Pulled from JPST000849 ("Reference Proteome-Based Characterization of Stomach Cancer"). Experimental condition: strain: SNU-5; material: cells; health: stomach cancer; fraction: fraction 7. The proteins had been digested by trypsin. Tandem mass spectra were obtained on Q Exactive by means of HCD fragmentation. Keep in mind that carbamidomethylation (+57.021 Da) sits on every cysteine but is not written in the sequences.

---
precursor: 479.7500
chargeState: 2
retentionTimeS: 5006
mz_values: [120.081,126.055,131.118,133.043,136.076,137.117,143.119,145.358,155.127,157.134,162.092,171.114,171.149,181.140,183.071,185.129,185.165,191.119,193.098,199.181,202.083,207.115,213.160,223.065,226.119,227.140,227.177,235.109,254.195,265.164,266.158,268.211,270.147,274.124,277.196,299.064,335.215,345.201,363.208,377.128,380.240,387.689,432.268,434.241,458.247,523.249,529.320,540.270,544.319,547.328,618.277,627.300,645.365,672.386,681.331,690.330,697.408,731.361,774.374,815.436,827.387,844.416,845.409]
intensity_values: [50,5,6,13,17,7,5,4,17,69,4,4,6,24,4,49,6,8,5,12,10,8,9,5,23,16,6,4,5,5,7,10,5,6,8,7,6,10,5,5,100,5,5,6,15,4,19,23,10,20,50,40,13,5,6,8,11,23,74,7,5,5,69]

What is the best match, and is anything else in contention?
IAFSCPQK[Label:13C(6)15N(2)], near certain

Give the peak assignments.
155.13 y1 +K[Label:13C(6)15N(2)]
380.24 y3 +PQ
540.27 y4 +C
627.30 y5 +S
774.37 y6 +F
387.69 y6++
845.41 y7 +A
185.13 b2 +IA
137.12 y1-H2O
266.16 y2-NH3
363.21 y3-NH3
523.25 y4-NH3
157.13 a2
207.12 FS-CO internal
226.12 PQ internal
235.11 FS internal
120.08 imm(F)
133.04 imm(C(cam))

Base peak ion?
Ion y3 is the peak at m/z 380.240: the last 3 residues (PQK), charge 1+.

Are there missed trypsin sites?
None.

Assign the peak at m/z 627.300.
The signal at m/z 627.300 corresponds to y5, namely the last 5 residues (SCPQK), charge 1+.